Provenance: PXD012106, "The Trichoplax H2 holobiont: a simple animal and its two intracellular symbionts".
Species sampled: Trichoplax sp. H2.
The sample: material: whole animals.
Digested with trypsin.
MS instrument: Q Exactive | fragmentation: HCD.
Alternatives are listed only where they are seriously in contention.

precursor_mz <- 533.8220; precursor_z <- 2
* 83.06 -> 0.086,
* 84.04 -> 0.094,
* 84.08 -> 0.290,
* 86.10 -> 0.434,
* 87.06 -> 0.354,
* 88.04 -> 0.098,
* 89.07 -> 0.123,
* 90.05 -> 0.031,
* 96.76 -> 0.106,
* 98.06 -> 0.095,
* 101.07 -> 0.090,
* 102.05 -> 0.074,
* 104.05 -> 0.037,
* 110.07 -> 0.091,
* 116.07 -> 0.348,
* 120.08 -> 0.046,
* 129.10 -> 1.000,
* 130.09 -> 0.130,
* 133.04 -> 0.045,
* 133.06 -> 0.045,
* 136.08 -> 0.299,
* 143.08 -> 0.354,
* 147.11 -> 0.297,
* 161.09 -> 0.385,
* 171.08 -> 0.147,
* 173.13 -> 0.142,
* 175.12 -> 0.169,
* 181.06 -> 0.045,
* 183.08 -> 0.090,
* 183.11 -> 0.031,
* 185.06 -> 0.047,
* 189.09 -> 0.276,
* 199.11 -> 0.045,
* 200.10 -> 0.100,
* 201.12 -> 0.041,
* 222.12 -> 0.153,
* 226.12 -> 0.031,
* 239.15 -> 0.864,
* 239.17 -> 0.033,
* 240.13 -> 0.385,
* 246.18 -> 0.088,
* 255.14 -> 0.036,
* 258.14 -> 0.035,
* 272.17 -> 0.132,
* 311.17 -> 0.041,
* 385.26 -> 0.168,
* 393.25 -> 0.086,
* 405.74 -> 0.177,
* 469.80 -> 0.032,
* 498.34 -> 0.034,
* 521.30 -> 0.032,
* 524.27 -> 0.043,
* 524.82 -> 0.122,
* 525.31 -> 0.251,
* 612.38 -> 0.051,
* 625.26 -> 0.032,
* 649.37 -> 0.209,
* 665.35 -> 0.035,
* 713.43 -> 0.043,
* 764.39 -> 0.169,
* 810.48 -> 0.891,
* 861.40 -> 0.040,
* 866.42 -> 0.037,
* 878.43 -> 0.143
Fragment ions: y1 +R at 175.12 | y2 +P at 272.17 | y3 +L at 385.26 | y4 +I at 498.34 | y5 +N at 612.38 | y6 +T at 713.43 | y7 +P at 810.48 | y7^2+ at 405.74 | y8^2+ +K at 469.80 | y2-NH3 at 255.14 | b2-H2O at 239.15 | b2-NH3 at 240.13 | b6-NH3 at 665.35 | a1 at 101.07 | prec-H2O^2+ at 524.82 | prec-NH3^2+ at 525.31 | imm(Q-NH3) at 84.04 | imm(K-NH3) at 84.08 | imm(L/I) at 86.10 | imm(N) at 87.06
Proposed peptide: QKPTNILPR
How sure: 99%
Calculated monoisotopic mass: 1065.6295 Da
Precursor mass error: -0.0 ppm
Explained intensity: 44%
Bond coverage: 8 of 8
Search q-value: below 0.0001
Neutral mass: 1065.629 Da